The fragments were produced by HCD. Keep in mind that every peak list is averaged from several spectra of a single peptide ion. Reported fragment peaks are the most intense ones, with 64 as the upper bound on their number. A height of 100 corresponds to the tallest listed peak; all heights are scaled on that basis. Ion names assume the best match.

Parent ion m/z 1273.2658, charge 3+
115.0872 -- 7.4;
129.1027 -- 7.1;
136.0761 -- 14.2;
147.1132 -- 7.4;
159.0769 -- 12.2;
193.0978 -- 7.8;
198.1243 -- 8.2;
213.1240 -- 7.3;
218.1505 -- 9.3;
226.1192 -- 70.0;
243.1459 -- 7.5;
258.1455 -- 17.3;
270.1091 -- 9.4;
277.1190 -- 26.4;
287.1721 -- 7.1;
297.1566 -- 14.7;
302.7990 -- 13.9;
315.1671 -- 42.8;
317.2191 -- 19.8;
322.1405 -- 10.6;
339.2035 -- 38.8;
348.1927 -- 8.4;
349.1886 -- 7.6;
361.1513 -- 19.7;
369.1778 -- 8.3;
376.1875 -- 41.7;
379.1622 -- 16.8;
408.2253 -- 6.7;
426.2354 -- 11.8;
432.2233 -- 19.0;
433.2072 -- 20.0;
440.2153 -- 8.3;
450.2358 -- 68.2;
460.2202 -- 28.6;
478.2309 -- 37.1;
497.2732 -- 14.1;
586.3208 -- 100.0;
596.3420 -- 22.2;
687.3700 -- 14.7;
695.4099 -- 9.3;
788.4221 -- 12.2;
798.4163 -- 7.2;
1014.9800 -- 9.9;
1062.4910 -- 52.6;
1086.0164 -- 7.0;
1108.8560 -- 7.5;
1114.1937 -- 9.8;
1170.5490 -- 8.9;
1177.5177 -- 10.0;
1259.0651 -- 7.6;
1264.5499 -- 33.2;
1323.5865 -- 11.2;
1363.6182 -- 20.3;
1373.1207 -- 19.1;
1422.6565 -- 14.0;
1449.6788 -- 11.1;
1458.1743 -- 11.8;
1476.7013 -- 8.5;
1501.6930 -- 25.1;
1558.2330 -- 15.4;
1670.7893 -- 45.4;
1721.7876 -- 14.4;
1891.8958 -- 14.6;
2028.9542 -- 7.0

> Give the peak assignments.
{"y1 +K": 147.11, "y2 +A": 218.15, "y3 +V": 317.22, "y6 +PGD": 586.32, "y7 +T": 687.37, "y8 +T": 788.42, "y11 +GGC[Carbamidomethyl]": 1062.49, "y12 +D": 1177.52, "y13 +S": 1264.55, "y14 +V": 1363.62, "y15 +I": 1476.70, "y18 +GGM": 1721.79, "y20 +GL": 1891.90, "y21 +H": 2028.95, "y21++": 1014.98, "y23++ +AA": 1086.02, "y26++ +C[Carbamidomethyl]AD": 1259.07, "y27++ +E": 1323.59, "y28++ +V": 1373.12, "y29++ +V": 1422.66, "y30++ +A": 1458.17, "y31++ +S": 1501.69, "y32++ +L": 1558.23, "y34++ +PQ": 1670.79, "b2 +TG": 159.08, "b3 +V": 258.15, "b4 +G": 315.17, "b5 +Y": 478.23, "y1-H2O": 129.10, "b4-H2O": 297.16, "b5-H2O": 460.22, "b8-H2O": 798.42, "a4": 287.17, "a5": 450.24, "int(PQ-CO)": 198.12, "int(PQ)": 226.12, "int(PGD)": 270.11, "int(PQL)": 339.20, "int(PGDV)": 369.18, "int(PQLS)": 426.24, "int(PGDVA)": 440.22, "int(PQLSA)": 497.27, "int(PQLSAV)": 596.34, "imm Y": 136.08}

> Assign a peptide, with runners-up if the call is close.
TGVGYPQLSAVVEC[Carbamidomethyl]ADAAHGLGGMIVSDGGC[Carbamidomethyl]TTPGDVAK, probability 99%

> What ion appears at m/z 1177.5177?
Identity of m/z 1177.5177: y12 - the last 12 residues (DGGCTTPGDVAK), charge 1+.

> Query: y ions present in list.
y1, y2, y3, y6, y7, y8, y11, y12, y13, y14, y15, y18, y20, y21, y23, y26, y27, y28, y29, y30, y31, y32 and y34.

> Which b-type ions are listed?
b2, b3, b4 and b5.

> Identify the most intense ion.
That peak, m/z 586.3208, is y6: the last 6 residues (PGDVAK), charge 1+.